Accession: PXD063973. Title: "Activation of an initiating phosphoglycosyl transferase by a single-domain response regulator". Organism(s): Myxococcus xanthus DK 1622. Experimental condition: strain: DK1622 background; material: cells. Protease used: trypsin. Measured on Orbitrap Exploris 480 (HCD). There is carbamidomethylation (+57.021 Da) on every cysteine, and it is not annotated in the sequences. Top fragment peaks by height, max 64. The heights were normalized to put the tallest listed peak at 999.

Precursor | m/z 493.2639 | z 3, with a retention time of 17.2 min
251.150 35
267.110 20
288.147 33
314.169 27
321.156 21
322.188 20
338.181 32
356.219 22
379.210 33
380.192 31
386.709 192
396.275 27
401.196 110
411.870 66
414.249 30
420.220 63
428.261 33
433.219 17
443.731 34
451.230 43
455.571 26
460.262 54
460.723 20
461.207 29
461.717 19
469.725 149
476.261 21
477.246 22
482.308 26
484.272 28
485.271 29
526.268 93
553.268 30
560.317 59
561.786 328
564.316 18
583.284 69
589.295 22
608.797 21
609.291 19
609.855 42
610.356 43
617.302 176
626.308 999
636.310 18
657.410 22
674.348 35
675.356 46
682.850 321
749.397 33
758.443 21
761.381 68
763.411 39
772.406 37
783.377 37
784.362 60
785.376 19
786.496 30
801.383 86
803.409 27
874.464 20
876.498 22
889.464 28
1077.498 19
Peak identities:
  460.26 y3
  288.15 y4++
  801.38 y6
  401.20 y6++
  469.73 y7++
  526.27 y8++
  561.79 y9++
  626.31 y10++
  682.85 y11++
  455.57 y11+++
  356.22 b3
  783.38 y6-H2O
  784.36 y6-NH3
  460.72 y7-H2O++
  553.27 y9-NH3++
  617.30 y10-H2O++
  251.15 int IH
  314.17 int LEA
  322.19 int AIH
  451.23 int EAIH
  477.25 int IHPE
Possible peptides:
  LLEAIHPEDRER	very strong
Formula: C63H104N20O21; Intensity explained: 64%; Cleavages seen: 8 of 11; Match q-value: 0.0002; Measured neutral mass: 1476.770 Da; Residues the ladder does not order: P7-E8, R10-R12